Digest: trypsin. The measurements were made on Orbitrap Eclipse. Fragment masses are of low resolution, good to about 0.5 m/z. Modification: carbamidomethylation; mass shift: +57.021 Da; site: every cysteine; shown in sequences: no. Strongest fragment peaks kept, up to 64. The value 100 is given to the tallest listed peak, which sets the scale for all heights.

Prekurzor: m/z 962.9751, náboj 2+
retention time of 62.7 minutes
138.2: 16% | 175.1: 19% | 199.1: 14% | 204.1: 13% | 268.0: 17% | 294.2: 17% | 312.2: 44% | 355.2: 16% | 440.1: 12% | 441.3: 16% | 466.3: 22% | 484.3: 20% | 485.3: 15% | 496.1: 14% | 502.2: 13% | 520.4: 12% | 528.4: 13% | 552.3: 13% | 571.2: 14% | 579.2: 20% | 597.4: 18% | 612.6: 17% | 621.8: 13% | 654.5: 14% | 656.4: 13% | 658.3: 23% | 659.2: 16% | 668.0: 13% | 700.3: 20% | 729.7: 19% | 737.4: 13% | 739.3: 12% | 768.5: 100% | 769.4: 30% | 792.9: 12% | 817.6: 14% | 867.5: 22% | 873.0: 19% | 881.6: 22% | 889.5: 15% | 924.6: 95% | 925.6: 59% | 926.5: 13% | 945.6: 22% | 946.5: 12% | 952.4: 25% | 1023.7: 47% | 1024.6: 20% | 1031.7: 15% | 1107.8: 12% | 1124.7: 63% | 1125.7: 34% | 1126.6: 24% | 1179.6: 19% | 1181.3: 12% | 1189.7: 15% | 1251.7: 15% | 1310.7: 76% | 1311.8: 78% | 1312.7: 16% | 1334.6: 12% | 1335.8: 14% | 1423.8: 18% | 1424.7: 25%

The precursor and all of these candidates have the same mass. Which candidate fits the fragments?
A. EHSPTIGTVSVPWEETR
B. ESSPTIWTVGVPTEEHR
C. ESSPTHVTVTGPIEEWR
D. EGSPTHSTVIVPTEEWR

Answer B: ESSPTIWTVGVPTEEHR. b and y ions matched in the spectrum: 5 for A, 11 for B, 5 for C and 3 for D.

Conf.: confident
Interpreted peaks: y_6 768.5, y_8 924.6, y_11 iso1 1311.8, y_11 1310.7, y_10 1124.7, y_8 iso1 925.6, y_9 1023.7, y_2 312.2, y_10 iso1 1125.7, y_6 iso1 769.4, y_7 867.5, b_5-H2O 484.3, y_9 iso1 1024.6, y_1 175.1, b_6-H2O 597.4, y_12 1423.8, y_2-H2O 294.2, y_3 441.3, b_2-H2O 199.1, b_5 502.2, y_4-H2O 552.3